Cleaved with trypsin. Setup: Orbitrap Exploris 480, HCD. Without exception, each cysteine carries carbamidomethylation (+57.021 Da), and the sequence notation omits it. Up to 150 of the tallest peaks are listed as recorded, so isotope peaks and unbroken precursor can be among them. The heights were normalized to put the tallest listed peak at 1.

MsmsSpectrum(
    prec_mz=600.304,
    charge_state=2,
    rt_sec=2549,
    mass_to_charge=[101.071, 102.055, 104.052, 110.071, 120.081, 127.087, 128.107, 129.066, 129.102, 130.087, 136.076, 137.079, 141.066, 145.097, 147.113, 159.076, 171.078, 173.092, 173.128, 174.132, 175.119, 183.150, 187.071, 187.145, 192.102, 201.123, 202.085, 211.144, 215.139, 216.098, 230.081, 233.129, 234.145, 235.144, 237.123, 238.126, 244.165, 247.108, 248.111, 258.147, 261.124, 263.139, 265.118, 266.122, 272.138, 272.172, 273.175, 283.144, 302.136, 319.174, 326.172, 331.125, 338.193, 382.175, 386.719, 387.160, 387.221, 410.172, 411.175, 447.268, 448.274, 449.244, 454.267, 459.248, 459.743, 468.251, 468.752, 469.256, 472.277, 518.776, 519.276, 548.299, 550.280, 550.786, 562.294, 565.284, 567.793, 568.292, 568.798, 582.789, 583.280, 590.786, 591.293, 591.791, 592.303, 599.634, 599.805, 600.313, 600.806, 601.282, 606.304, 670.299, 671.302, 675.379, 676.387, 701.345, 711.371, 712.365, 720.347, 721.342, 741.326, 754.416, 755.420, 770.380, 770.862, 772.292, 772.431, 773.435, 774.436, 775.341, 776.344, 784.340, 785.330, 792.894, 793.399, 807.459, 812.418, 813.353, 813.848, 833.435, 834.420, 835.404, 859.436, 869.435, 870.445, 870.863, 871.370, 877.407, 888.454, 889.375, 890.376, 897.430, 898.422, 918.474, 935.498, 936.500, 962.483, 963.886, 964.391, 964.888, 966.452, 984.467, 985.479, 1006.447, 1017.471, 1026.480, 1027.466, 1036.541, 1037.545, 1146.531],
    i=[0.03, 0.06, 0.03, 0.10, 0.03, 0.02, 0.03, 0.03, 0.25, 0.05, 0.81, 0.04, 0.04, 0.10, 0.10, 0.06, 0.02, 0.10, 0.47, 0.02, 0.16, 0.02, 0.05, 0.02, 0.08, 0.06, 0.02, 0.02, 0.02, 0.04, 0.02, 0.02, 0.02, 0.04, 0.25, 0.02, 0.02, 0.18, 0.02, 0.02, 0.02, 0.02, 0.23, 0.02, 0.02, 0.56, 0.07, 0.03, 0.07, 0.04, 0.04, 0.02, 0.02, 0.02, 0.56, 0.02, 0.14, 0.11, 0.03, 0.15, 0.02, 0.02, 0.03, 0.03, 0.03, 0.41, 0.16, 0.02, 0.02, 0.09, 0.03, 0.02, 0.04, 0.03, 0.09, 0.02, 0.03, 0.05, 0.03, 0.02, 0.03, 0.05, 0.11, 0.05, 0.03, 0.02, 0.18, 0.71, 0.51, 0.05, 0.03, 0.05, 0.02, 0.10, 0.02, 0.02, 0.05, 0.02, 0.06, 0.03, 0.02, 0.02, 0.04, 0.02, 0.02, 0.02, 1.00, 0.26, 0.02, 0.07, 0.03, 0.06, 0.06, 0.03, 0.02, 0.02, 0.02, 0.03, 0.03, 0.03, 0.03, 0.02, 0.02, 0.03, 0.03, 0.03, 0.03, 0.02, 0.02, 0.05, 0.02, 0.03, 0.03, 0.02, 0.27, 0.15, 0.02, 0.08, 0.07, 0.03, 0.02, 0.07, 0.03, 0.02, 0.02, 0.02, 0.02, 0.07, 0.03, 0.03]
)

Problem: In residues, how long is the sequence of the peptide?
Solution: It has 10 residues.

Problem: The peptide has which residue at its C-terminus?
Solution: Residue: arginine (R).

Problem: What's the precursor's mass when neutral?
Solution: The expression (m/z − 1.00728) × 2 evaluates to 1198.593 Da.

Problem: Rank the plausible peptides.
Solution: YTYPLDKGSR
Confidence in the match: 99%

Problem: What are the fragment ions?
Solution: 136.076 Imm-Y, 137.079 Imm-Y iso1, 175.119 y1, 183.150 int PL-CO, 211.144 int PL, 233.129 int YP-CO, 237.123 a2, 238.126 a2 iso1, 247.108 b2-H2O, 248.111 b2-H2O iso1, 261.124 int YP, 265.118 b2, 266.122 b2 iso1, 319.174 y3, 326.172 int PLD, 338.193 y6²⁺, 386.719 y7²⁺, 387.221 y7²⁺ iso1, 410.172 b3-H2O, 411.175 b3-H2O iso1, 447.268 y4, 448.274 y4 iso1, 454.267 int PLDK, 459.248 y8-H2O²⁺, 468.251 y8²⁺, 468.752 y8²⁺ iso1, 469.256 y8²⁺ iso2, 518.776 y9²⁺, 519.276 y9²⁺ iso1, 562.294 y5, 675.379 y6, 676.387 y6 iso1, 754.416 y7-H2O, 772.431 y7, 773.435 y7 iso1, 774.436 y7 iso2, 918.474 y8-NH3, 935.498 y8, 936.500 y8 iso1, 1036.541 y9, 1037.545 y9 iso1